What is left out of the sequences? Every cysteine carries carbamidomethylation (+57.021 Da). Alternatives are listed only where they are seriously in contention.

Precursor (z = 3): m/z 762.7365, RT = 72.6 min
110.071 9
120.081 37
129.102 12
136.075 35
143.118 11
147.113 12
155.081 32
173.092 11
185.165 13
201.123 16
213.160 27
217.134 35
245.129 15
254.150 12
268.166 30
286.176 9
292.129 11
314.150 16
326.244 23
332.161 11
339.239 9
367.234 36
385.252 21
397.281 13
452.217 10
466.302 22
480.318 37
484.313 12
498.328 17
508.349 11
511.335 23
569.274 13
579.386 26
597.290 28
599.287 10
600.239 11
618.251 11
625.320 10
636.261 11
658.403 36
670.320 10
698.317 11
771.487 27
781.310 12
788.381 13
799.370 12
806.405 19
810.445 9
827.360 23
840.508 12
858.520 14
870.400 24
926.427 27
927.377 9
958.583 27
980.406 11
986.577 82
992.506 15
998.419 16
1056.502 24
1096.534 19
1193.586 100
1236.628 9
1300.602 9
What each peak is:
m/z 147.11: y1 +K
m/z 452.22: y4 +TGM[Oxidation]
m/z 599.29: y5 +F
m/z 670.32: y6 +A
m/z 799.37: y7 +E
m/z 870.40: y8 +A
m/z 1056.50: y10 +SV
m/z 511.34: b4
m/z 658.40: b5 +F
m/z 771.49: b6 +L
m/z 858.52: b7 +S
m/z 986.58: b8 +Q
m/z 129.10: y1-H2O
m/z 806.41: y8-CH4SO
m/z 992.51: y10-CH4SO
m/z 1236.63: y12-CH4SO
m/z 840.51: b7-H2O
m/z 958.58: a8
m/z 314.15: int(PFS-H2O)
m/z 332.16: int(PFS)
m/z 120.08: Imm-F
Match: RIQIFLSQPFSVAEAFTGM[Oxidation]K [0.99]
Chemical formula: C105H164N26O29S; Mass error: -0.1 ppm; Bonds covered: 12 of 19; Observed mass: 2285.188 Da

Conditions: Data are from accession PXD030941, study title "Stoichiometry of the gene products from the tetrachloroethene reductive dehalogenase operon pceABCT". Material from Dehalobacter restrictus was analysed. The proteins underwent trypsin digestion. Acquisition details: instrument Orbitrap Exploris 480, fragmentation HCD.